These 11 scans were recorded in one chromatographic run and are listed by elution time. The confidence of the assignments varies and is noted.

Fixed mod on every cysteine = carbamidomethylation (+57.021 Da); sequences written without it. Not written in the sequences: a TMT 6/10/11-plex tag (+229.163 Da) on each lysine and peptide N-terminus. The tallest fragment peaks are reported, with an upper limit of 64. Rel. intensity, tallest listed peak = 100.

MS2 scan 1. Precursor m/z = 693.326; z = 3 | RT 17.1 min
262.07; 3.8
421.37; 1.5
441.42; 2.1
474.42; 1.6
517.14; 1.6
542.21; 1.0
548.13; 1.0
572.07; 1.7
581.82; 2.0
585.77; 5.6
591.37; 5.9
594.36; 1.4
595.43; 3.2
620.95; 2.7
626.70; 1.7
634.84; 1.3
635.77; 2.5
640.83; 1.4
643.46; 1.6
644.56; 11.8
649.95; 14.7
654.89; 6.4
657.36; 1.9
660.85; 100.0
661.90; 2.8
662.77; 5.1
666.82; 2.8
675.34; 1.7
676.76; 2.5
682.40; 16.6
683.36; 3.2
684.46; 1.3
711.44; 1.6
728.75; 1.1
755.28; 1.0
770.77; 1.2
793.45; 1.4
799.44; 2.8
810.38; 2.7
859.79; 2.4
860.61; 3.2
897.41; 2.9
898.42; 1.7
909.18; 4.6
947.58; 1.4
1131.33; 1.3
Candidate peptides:
1. AAS[Phospho]SEAAPHHQPPPESR [fairly high]
2. AASS[Phospho]EAAPHHQPPPESR [very low]
Share of listed intensity explained: 70% | Cleavages seen: 4 of 16 | Source protein: Striated muscle-specific serine/threonine-protein kinase (Speg, Q62407)
Peak assignments (first sequence):
* 660.85 = precursor-H3PO4³⁺
* 682.40 = y(6)
* 649.95 = b(11)-H3PO4²⁺
* 591.37 = y(10)²⁺
* 585.77 = b(10)-H3PO4²⁺
* 909.18 = b(15)²⁺
* 262.07 = y(2)
* 683.36 = y(6)+i
* 897.41 = b(7)
* 799.44 = b(7)-H3PO4
* 810.38 = y(7)
* 859.79 = b(15)-H3PO4²⁺
* 441.42 = b(3)-H3PO4
* 657.36 = b(5)-H3PO4
* 898.42 = b(7)+i

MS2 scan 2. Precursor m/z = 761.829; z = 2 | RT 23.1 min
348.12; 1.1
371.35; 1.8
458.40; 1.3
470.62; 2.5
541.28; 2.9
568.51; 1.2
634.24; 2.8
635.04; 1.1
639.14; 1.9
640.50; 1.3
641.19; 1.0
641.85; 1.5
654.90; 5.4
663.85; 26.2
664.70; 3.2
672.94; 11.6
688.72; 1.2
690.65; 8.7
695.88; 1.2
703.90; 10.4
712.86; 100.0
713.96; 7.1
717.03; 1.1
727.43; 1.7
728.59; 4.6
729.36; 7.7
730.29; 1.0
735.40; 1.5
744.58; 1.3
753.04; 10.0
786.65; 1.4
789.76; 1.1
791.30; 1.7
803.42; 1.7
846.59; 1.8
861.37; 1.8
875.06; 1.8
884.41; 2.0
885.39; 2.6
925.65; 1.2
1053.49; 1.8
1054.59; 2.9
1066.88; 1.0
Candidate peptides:
1. ES[Phospho]SRDTS[Phospho]PVR [very low]
2. ESS[Phospho]RDTS[Phospho]PVR [very low]
3. ES[Phospho]SRDT[Phospho]SPVR [very low]
4. ESS[Phospho]RDT[Phospho]SPVR [very low]
Source protein: CLIP-associating protein 2 (Clasp2, Q8BRT1)
Peak assignments (first sequence):
* 712.86 = precursor-H3PO4²⁺
* 753.04 = precursor-H2O²⁺
* 541.28 = y(5)-H3PO4
* 1054.59 = b(7)-H3PO4
* 884.41 = b(5)

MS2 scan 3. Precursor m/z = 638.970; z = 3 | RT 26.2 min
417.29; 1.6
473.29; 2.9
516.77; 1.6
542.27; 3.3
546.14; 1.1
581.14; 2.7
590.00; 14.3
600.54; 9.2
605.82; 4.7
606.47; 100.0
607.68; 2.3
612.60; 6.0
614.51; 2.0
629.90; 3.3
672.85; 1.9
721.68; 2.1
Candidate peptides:
1. GADS[Phospho]GGEKEEGANR [fairly high]
Share of listed intensity explained: 68% | Cleavages seen: 2 of 13 | Source protein: Protein PBDC1 (Pbdc1, Q9D0B6)
Peak assignments:
* 606.47 = precursor-H3PO4³⁺
* 542.27 = b(4)-H3PO4
* 473.29 = b(3)
* 417.29 = y(4)

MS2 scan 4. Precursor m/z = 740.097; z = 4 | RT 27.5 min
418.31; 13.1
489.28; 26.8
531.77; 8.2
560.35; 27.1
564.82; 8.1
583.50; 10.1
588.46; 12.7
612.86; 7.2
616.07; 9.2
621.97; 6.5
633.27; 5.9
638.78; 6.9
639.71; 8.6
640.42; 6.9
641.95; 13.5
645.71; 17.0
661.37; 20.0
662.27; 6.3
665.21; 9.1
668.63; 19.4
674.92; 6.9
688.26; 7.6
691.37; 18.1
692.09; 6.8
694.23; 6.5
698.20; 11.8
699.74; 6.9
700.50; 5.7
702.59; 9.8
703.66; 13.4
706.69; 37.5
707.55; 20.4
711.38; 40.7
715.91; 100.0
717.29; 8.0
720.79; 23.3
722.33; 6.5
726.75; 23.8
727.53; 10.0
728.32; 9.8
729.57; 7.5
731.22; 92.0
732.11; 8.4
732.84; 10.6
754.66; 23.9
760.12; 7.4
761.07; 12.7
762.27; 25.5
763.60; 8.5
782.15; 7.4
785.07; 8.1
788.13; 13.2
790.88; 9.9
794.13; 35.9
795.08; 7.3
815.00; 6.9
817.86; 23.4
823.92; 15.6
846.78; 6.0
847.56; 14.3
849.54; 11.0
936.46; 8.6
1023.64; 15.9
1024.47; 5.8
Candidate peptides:
1. HSDSGS[Phospho]DSKHDATASSSTTAAATAR [very low]
2. HSDSGSDS[Phospho]KHDATASSSTTAAATAR [very low]
3. HSDS[Phospho]GSDSKHDATASSSTTAAATAR [very low]
4. HS[Phospho]DSGSDSKHDATASSSTTAAATAR [very low]
Peak assignments (first sequence):
* 715.91 = precursor-H3PO4⁴⁺
* 560.35 = y(6)
* 489.28 = y(5)
* 661.37 = y(7)
* 691.37 = y(15)²⁺
* 1023.64 = y(11)
* 418.31 = y(4)
* 849.54 = y(9)
* 936.46 = y(10)
* 760.12 = y(16)²⁺
* 662.27 = y(7)+i
* 1024.47 = y(11)+i

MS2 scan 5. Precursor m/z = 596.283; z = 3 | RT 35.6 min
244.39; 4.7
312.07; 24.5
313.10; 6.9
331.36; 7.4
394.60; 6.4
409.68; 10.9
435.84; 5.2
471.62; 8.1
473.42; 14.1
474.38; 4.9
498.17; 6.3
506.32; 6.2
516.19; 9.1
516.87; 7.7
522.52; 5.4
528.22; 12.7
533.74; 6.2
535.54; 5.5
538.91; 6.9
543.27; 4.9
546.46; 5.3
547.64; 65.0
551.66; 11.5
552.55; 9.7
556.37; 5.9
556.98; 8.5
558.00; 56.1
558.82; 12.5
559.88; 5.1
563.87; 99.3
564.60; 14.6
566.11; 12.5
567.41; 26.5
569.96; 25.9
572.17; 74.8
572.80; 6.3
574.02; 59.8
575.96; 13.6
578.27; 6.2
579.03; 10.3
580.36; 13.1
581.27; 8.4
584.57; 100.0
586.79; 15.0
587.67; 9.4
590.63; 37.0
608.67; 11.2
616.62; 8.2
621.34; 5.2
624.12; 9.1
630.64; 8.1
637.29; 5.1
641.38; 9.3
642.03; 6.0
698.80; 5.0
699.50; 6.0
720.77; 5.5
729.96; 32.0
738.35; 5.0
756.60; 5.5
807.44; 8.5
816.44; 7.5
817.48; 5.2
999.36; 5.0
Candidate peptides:
1. RESSVY[Phospho]DISEHR [fairly high]
Share of listed intensity explained: 16% | Cleavages seen: 5 of 11 | Source protein: Glutamate receptor ionotropic, NMDA 2B (Grin2b, Q01097)
Peak assignments:
* 574.02 = b(7)²⁺
* 590.63 = precursor-H2O³⁺
* 312.07 = y(2)
* 528.22 = y(4)
* 641.38 = y(5)
* 516.19 = b(6)²⁺
* 630.64 = b(8)²⁺
* 999.36 = y(7)

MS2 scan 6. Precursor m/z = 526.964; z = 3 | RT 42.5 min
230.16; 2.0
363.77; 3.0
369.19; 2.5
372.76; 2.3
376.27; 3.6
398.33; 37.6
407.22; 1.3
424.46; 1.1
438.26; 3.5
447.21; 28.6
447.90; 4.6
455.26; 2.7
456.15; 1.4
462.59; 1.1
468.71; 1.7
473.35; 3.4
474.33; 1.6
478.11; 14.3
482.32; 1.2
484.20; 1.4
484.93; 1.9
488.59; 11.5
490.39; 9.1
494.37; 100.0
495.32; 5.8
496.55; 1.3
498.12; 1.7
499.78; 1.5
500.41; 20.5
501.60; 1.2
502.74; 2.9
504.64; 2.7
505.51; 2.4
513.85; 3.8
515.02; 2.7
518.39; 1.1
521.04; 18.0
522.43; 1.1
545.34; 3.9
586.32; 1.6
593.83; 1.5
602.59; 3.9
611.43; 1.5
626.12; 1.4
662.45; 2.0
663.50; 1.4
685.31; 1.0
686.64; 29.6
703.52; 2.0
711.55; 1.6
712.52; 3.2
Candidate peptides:
1. VGSPRS[Phospho]PVNK [fairly high]
2. VGS[Phospho]PRSPVNK [very low]
Share of listed intensity explained: 64% | Cleavages seen: 3 of 9 | Source protein: Astrotactin-1 (Astn1, Q61137)
Peak assignments (first sequence):
* 494.37 = precursor-H3PO4³⁺
* 398.33 = b(6)-H3PO4²⁺
* 686.64 = y(4)
* 447.21 = b(6)²⁺ or b(7)-H3PO4²⁺
* 521.04 = precursor-H2O³⁺
* 490.39 = y(2)
* 602.59 = b(9)²⁺
* 376.27 = y(1)
* 455.26 = b(3)-H2O

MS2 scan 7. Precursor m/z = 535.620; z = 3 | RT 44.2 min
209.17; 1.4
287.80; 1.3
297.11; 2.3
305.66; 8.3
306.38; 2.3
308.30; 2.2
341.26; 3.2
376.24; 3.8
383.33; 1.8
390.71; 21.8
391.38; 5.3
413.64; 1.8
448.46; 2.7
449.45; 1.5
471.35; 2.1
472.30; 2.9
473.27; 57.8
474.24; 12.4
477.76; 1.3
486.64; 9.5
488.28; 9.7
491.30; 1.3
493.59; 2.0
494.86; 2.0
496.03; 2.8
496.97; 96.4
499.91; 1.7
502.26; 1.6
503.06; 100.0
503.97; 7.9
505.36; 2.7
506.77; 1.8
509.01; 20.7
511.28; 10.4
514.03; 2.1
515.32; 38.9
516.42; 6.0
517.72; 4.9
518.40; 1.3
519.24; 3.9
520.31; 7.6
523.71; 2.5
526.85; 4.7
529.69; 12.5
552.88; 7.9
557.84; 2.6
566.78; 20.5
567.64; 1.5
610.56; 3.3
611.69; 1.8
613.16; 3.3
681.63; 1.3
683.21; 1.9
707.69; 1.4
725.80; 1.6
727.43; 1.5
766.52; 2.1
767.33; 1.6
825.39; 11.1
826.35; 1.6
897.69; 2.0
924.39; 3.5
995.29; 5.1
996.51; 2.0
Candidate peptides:
1. TTT[Phospho]PDVAHPK [low]
2. T[Phospho]TTPDVAHPK [very low]
3. TT[Phospho]TPDVAHPK [very low]
Source protein: Oxidation resistance protein 1 (Oxr1, Q4KMM3)
Peak assignments (first sequence):
* 503.06 = precursor-H3PO4³⁺
* 496.97 = y(7)²⁺
* 473.27 = y(2)
* 515.32 = b(3)-H3PO4
* 390.71 = y(5)²⁺
* 566.78 = b(8)²⁺ or b(9)-H3PO4²⁺
* 529.69 = precursor-H2O³⁺
* 474.24 = y(2)+i
* 825.39 = b(5)
* 488.28 = y(7)-NH3²⁺ or y(7)-H2O²⁺
* 305.66 = y(3)²⁺
* 516.42 = b(3)-H3PO4+i
* 995.29 = b(7)
* 517.72 = b(8)-H3PO4²⁺
* 376.24 = y(1)
* 924.39 = b(6)
* 613.16 = b(3)
* 341.26 = y(4)²⁺
* 448.46 = y(6)²⁺
* 727.43 = b(5)-H3PO4

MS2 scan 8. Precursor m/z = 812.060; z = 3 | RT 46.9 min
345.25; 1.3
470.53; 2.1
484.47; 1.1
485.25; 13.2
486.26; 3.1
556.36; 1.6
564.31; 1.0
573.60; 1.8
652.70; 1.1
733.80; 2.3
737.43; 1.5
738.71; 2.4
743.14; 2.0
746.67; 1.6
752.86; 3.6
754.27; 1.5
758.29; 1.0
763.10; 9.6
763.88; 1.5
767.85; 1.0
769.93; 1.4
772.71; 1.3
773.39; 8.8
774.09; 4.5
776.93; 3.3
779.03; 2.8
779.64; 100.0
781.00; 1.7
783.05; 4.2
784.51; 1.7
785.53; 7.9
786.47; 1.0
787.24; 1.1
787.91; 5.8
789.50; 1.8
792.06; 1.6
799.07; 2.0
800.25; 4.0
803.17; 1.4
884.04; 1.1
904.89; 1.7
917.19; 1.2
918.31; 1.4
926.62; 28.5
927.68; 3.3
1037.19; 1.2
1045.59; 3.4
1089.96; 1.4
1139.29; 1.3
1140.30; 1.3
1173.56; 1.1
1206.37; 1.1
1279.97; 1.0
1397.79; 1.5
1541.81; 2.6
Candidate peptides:
1. DAS[Phospho]PGRGSHSQSSSPGALTLGR [high]
Share of listed intensity explained: 63% | Cleavages seen: 4 of 21 | Source protein: Synapsin-1 (Syn1, O88935)
Peak assignments:
* 779.64 = precursor-H3PO4³⁺
* 926.62 = y(19)²⁺
* 485.25 = b(3)-H3PO4
* 773.39 = b(13)-H2O²⁺
* 776.93 = b(14)-H3PO4²⁺
* 486.26 = b(3)-H3PO4+i
* 1541.81 = y(16)
* 738.71 = b(12)²⁺
* 470.53 = b(8)-H3PO4²⁺
* 743.14 = y(15)²⁺

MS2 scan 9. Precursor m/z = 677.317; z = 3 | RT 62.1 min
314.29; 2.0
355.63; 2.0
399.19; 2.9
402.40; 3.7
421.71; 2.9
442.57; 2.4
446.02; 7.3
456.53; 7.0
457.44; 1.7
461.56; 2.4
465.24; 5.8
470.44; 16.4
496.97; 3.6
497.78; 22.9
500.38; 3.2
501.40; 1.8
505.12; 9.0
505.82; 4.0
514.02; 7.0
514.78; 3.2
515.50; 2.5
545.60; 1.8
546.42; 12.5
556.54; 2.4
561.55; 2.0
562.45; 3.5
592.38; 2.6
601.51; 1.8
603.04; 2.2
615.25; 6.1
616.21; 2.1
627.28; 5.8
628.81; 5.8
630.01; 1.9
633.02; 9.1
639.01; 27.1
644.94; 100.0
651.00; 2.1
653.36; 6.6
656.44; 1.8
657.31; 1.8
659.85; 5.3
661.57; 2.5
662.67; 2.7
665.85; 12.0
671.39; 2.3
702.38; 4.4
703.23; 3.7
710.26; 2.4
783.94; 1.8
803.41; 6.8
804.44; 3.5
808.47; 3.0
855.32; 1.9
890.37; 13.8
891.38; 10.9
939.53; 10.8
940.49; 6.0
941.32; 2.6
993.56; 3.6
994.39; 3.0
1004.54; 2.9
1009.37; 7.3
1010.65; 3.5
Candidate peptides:
1. S[Phospho]QSLTNSLSTSDTSHR [low]
2. SQS[Phospho]LTNSLSTSDTSHR [low]
Source protein: Synapsin-3 (Syn3, Q8JZP2)
Peak assignments (first sequence):
* 644.94 = precursor-H3PO4³⁺
* 890.37 = y(8)
* 803.41 = y(7)
* 653.36 = y(12)²⁺
* 615.25 = y(5)
* 702.38 = y(6)
* 804.44 = y(7)+i
* 500.38 = y(4)
* 399.19 = y(3)
* 616.21 = y(5)+i

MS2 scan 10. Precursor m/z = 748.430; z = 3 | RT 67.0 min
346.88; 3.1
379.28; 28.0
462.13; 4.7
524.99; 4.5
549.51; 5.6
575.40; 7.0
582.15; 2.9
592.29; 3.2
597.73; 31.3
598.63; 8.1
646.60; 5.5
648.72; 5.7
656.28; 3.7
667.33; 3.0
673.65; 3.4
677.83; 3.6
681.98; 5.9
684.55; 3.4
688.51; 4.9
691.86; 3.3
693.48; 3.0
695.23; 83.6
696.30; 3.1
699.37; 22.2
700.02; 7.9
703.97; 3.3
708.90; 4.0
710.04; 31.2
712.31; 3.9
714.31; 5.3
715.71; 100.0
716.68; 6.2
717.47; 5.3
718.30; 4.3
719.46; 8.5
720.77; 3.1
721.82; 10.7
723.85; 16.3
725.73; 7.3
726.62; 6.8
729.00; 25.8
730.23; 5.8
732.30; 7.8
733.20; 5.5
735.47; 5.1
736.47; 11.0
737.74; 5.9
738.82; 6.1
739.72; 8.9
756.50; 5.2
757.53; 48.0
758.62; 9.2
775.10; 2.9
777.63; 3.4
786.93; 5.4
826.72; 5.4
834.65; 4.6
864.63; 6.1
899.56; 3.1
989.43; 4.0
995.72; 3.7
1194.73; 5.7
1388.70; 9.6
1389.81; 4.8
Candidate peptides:
1. SKT[Phospho]PPPPPQTVQAK [low]
2. S[Phospho]KTPPPPPQTVQAK [low]
Source protein: Adenomatous polyposis coli protein (Apc, Q61315)
Peak assignments (first sequence):
* 715.71 = precursor-H3PO4³⁺
* 695.23 = y(11)²⁺
* 757.53 = b(3)-H3PO4
* 597.73 = y(9)²⁺
* 379.28 = b(3)-H3PO4²⁺
* 736.47 = b(10)-H3PO4²⁺ or y(12)-H3PO4²⁺
* 1388.70 = y(11)
* 758.62 = b(3)-H3PO4+i
* 575.40 = y(3)
* 1194.73 = y(9)
* 549.51 = y(8)²⁺
* 1389.81 = y(11)+i
* 524.99 = b(6)-H3PO4²⁺

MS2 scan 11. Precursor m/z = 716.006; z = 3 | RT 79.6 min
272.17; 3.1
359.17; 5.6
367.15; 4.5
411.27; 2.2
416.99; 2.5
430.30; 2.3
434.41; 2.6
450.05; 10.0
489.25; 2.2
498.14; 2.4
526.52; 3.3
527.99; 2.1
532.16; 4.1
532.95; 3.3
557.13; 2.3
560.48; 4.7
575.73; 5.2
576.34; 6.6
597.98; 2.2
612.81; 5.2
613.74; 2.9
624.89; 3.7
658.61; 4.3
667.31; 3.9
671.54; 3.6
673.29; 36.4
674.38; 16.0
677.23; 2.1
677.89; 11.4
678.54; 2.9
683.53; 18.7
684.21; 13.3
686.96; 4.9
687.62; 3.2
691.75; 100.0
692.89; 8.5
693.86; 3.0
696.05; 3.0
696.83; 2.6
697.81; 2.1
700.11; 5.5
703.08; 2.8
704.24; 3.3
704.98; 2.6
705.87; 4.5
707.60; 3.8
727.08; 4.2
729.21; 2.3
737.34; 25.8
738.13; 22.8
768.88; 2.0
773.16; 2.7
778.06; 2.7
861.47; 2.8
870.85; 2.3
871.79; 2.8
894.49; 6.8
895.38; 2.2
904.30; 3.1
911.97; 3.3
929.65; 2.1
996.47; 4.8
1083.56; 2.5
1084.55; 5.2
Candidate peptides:
1. SGDLAPPESPSS[Phospho]PGQASPR [medium]
2. SGDLAPPESPS[Phospho]SPGQASPR [very low]
3. SGDLAPPESPSSPGQAS[Phospho]PR [very low]
Source protein: Spermatogenesis-associated protein 2-like protein (Spata2l, Q8BNN1)
Peak assignments (first sequence):
* 673.29 = b(5)
* 737.34 = y(14)²⁺
* 683.53 = precursor-H3PO4³⁺
* 674.38 = b(5)+i
* 359.17 = y(3)
* 575.73 = y(11)²⁺
* 996.47 = b(8)
* 532.16 = y(10)²⁺
* 272.17 = y(2)
* 1083.56 = b(9)
* 430.30 = y(4)
* 489.25 = b(3)

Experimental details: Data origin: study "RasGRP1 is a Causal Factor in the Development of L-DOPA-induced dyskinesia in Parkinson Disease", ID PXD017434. Species: Mus musculus. Striatum lysed in RIPA, acetone precipitated, reduced/alkylated, trypsin digested, TMT labelled and pooled; phosphopeptides enriched with Fe-NTA; nanoLC on PepMap C18 (240 min gradient), Orbitrap Fusion SPS-MS3. Conditions of this sample: material: striatum; treatment: L-DOPA; extract: phosphopeptide enrichment (Fe-NTA). Digested with trypsin. Fragmentation was carried out by CID, with Orbitrap Fusion as the instrument. Expect fragment mass errors of up to 0.5 m/z.